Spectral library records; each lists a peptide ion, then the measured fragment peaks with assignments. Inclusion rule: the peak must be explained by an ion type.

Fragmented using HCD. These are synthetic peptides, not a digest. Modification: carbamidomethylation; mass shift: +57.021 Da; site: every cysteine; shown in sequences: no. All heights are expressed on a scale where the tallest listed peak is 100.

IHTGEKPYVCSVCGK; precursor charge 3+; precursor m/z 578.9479
[
110.071 1.3 [immonium H]
129.102 3.2 [y_1-H2O]
204.134 1.2 [y_2]
223.155 4.0 [a_2]
251.150 26.5 [b_2]
288.119 1.2 [int(TGE)]
352.198 3.7 [b_3]
355.652 1.0 [y_6^2]
364.163 1.2 [y_3]
463.739 1.7 [b_8^2]
513.274 1.3 [b_9^2]
535.249 13.8 [y_9^2]
538.261 1.2 [b_5]
541.253 27.7 [y_14^3]
550.266 1.9 [y_5]
572.945 100.0 [precursor-H2O^3]
666.356 1.4 [b_6]
692.322 9.9 [y_12^2]
710.299 4.7 [y_6]
733.840 4.5 [y_13-H2O^2]
742.847 73.8 [y_13^2]
809.366 1.9 [y_7]
811.370 1.2 [y_14^2]
1069.478 5.5 [y_9]
]
Probability correct: 0.99